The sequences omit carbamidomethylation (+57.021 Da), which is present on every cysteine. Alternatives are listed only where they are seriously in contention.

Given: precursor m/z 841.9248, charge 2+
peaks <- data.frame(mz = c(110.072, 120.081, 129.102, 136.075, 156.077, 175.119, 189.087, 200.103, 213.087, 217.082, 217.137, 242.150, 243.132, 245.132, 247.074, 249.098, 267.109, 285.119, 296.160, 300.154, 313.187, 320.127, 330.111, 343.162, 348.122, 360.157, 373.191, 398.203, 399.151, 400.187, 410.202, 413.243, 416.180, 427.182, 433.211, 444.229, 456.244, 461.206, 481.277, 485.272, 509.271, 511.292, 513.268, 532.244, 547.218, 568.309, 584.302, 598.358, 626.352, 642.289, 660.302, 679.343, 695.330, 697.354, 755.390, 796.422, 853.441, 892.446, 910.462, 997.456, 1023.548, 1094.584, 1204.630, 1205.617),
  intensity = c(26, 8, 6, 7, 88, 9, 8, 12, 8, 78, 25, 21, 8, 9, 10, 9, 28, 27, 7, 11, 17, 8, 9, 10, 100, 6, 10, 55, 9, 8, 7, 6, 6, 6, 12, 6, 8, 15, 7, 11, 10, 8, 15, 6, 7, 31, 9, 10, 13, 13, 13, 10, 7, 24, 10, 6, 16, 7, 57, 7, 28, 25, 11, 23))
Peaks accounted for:
| m/z | ion |
|---|---|
| 110.07 | imm(H) |
| 156.08 | y1 |
| 189.09 | a2 |
| 200.10 | internal QA |
| 217.08 | b2 |
| 217.14 | internal MI-CO |
| 242.15 | internal IQ |
| 243.13 | internal LE |
| 245.13 | internal MI |
| 247.07 | internal DM |
| 267.11 | y2-H2O |
| 285.12 | y2 |
| 300.15 | internal EGI |
| 313.19 | internal IQA |
| 320.13 | a3 |
| 330.11 | b3-H2O |
| 343.16 | internal GGVE |
| 348.12 | b3 |
| 360.16 | internal DMI |
| 373.19 | internal MIQ |
| 398.20 | y3 |
| 413.24 | internal EGIL |
| 433.21 | a4 |
| 444.23 | internal MIQA |
| 461.21 | b4 |
| 511.29 | y4 |
| 568.31 | y5 |
| 642.29 | b6-H2O |
| 660.30 | b6 |
| 679.34 | y6-H2O |
| 697.35 | y6 |
| 796.42 | y7 |
| 853.44 | y8 |
| 892.45 | y9-H2O |
| 910.46 | y9 |
| 1023.55 | y10 |
| 1094.58 | y11 |
| 1204.63 | y12-H2O |
| 1205.62 | y12-NH3 |
Call: TDMIQALGGVEGILEH
Posterior probability: 99%
Mods: none | Formula: C72H119N19O25S | Calculated mass: 1681.8345 Da | Bond coverage: 14 of 15 | Residues the ladder does not order: T1-D2

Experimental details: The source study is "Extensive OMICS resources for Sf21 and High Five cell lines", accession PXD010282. Species in the dataset: Spodoptera frugiperda and Trichoplusia ni. The sample was digested using trypsin. The software merged each recognised isotope cluster into one peak at charge 1.